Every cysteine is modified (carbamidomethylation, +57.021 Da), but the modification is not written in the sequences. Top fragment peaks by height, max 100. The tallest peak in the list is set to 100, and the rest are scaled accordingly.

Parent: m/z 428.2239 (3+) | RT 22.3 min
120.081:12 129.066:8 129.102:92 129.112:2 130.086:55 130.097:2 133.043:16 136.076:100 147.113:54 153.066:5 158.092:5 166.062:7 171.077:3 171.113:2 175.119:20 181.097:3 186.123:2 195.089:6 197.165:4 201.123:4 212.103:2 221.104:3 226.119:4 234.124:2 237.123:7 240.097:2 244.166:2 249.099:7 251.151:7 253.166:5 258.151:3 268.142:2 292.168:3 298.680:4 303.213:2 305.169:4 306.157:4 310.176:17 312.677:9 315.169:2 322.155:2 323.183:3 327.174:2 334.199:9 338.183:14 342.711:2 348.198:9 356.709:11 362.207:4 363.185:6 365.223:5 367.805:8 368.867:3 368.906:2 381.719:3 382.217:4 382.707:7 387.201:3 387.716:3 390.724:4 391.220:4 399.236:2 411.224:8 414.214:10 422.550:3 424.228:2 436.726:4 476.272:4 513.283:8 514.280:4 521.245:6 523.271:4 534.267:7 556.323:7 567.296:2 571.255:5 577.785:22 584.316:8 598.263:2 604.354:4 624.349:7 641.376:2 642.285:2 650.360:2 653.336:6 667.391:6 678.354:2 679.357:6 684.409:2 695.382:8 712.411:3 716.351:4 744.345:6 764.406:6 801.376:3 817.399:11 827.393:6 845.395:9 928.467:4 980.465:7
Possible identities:
* KLRENACTYK (99%)
Calculated monoisotopic mass: 1281.6500 Da; Bond coverage: 7 of 9; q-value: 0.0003; Source protein: Large ribosomal subunit protein uL10 (rplJ, Q73JJ5); Residues: 48-57; Residues whose order the peaks leave open: R3-N5
Peak identities:
y1: 147.113
y2: 310.176
y3: 411.224
y4: 571.255
y8(2+): 521.245
y9(2+): 577.785
b5: 641.376
b6: 712.411
b6(2+): 356.709
b7(2+): 436.726
y1-18: 129.102
y1-17: 130.086
y2-18: 292.168
b5-17: 624.349
b5-17(2+): 312.677
b6-17: 695.382
b6-17(2+): 348.198
parent-17(3+): 422.550
int LRE: 399.236
immonium R: 129.112
immonium C(cam): 133.043
immonium Y: 136.076

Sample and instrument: The sample is from Treponema denticola ATCC 35405. Conditions of this sample: strain: ATCC 35405. Digested with trypsin. The measurements used Q Exactive as the mass spectrometer and HCD for fragmentation.